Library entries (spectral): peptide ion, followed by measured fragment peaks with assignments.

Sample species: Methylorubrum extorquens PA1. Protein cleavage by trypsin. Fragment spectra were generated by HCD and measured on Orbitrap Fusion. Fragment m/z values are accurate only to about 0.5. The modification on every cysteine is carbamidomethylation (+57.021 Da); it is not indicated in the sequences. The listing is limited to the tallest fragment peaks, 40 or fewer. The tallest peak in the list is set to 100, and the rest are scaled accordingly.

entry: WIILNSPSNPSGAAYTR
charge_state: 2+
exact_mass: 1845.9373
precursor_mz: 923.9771
MZ: [200.2, 202.2, 227.1, 272.1, 300.2, 386.3, 413.3, 439.2, 482.3, 498.4, 510.1, 527.3, 533.5, 596.3, 597.1, 605.5, 614.1, 641.0, 646.9, 697.7, 739.4, 754.3, 765.8, 790.0, 822.5, 824.0, 825.0, 859.3, 914.4, 936.5, 1008.1, 1103.6, 1120.6, 1121.5, 1144.0, 1207.7, 1235.3, 1321.6, 1418.1, 1434.8]
RelativeIntensity: [12, 11, 11, 77, 100, 11, 54, 19, 14, 11, 25, 13, 18, 11, 11, 10, 20, 11, 10, 12, 11, 11, 17, 15, 68, 34, 15, 14, 12, 13, 12, 18, 79, 14, 10, 34, 15, 36, 12, 18]
label: [null, null, null, "a2", "b2", null, "b3", "y3", null, "a4", "y4", null, null, null, null, null, null, null, null, null, null, null, null, null, "y8", null, null, null, null, "y9", null, "y11-17", "y11", "y11 iso1", null, "y12", null, "y13", null, "y14"]
Posterior probability: 99%

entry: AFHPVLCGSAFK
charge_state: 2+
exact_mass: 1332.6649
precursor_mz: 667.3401
MZ: [110.3, 112.2, 120.1, 129.2, 130.2, 136.1, 147.1, 191.2, 229.1, 235.2, 285.0, 294.2, 312.1, 330.1, 338.1, 341.0, 355.0, 356.1, 357.1, 359.1, 429.0, 489.6, 490.3, 509.4, 515.3, 549.4, 558.3, 558.9, 610.8, 636.9, 645.7, 659.0, 669.4, 685.5, 782.4, 804.6, 832.5, 881.5, 978.5, 979.5]
RelativeIntensity: [21, 15, 9, 10, 7, 12, 12, 6, 5, 6, 7, 7, 7, 11, 37, 7, 8, 53, 9, 10, 4, 10, 5, 5, 5, 27, 23, 8, 6, 7, 5, 8, 7, 7, 6, 8, 5, 9, 100, 28]
label: ["imm H", null, "imm F", "y1-18", null, null, "y1", "a2", null, null, null, "y2", null, null, "b3-18", null, null, "b3", "b3 iso1", null, null, "y9(2+)", null, "y5", null, "y10-18(2+)", "y10(2+)", null, null, null, null, null, "y6", null, "y7", null, null, "y8", "y9", "y9 iso1"]
Posterior probability: 99%

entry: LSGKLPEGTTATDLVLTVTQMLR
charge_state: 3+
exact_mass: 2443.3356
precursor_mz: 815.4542
MZ: [129.2, 174.9, 273.1, 288.0, 298.8, 344.0, 355.0, 457.2, 496.4, 499.4, 547.3, 548.3, 553.9, 561.3, 599.5, 612.7, 636.6, 644.7, 648.4, 649.5, 670.0, 674.9, 679.5, 684.1, 725.3, 733.9, 742.6, 747.5, 748.5, 785.5, 787.8, 809.9, 848.5, 849.5, 886.3, 907.4, 961.8, 962.7, 995.3, 1061.7]
RelativeIntensity: [19, 33, 20, 37, 19, 17, 17, 16, 20, 15, 29, 36, 18, 17, 18, 35, 76, 22, 57, 23, 17, 20, 23, 29, 15, 16, 30, 60, 36, 17, 19, 27, 100, 48, 18, 16, 90, 43, 17, 19]
label: [null, "y1", null, "y2", "b6(2+)", null, null, null, null, "b5", "y4", null, null, null, null, null, "b13(2+)", null, "y5", "y5 iso1", null, null, null, "b14-18(2+)", "b7", null, "b15(2+)", "y6", "y6 iso1", null, null, null, "y7", null, null, null, "y8", "y8 iso1", null, null]
Posterior probability: 99%